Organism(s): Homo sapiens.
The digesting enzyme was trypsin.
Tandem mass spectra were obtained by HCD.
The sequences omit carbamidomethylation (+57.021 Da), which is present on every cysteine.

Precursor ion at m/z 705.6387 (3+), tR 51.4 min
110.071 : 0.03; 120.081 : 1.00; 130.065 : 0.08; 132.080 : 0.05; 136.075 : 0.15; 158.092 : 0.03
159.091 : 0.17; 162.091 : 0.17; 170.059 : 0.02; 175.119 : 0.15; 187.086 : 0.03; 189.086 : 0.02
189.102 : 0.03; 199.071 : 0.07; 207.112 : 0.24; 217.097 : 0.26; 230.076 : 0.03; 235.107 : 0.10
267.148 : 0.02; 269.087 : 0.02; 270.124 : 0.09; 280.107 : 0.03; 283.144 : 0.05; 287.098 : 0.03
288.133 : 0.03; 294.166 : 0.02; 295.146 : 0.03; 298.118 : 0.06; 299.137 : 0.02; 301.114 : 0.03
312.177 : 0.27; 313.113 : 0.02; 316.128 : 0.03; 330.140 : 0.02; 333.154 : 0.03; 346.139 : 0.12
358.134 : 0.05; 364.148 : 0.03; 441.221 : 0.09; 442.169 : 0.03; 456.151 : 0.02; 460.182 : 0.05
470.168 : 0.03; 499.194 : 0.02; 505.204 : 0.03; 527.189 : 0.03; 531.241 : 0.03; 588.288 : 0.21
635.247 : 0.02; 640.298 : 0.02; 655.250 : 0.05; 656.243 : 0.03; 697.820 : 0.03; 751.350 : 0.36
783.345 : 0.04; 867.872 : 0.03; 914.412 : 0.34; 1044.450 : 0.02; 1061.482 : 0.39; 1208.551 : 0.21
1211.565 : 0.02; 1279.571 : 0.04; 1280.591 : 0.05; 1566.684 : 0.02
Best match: FSEWGNN[+0.9840]AFFYYFEHR
Confidence: 75%
Close rivals: FSEWGN[+0.9840]NAFFYYFEHR (confidence 20%)
Source protein: Cholinesterase (BCHE, P06276)
Location: 437-452
Species: Homo sapiens
Fragment annotation (first sequence):
y(1) +R: 175.119
y(2) +H: 312.177
y(3) +E: 441.221
y(4) +F: 588.288
y(5) +Y: 751.350
y(6) +Y: 914.412
y(7) +F: 1061.482
y(7)++: 531.241
y(8) +F: 1208.551
y(9)++ +A: 640.298
y(12)++ +GNN[+0.9840]: 783.345
b(2) +FS: 235.107
b(3) +E: 364.148
y(1)-NH3: 158.092
y(2)-H2O: 294.166
y(7)-NH3: 1044.450
y(13)-NH3++: 867.872
b(2)-H2O: 217.097
b(3)-H2O: 346.139
a(2): 207.112
int NN[+0.9840]: 230.076
int FF-CO: 267.148
int GNN[+0.9840]: 287.098
int EW-CO: 288.133
int FF: 295.146
int EW-H2O: 298.118
int NN[+0.9840]A: 301.114
int EW: 316.128
int GNN[+0.9840]A: 358.134
int SEWG: 460.182
immonium H: 110.071
immonium F: 120.081
immonium Y: 136.075
immonium W: 159.091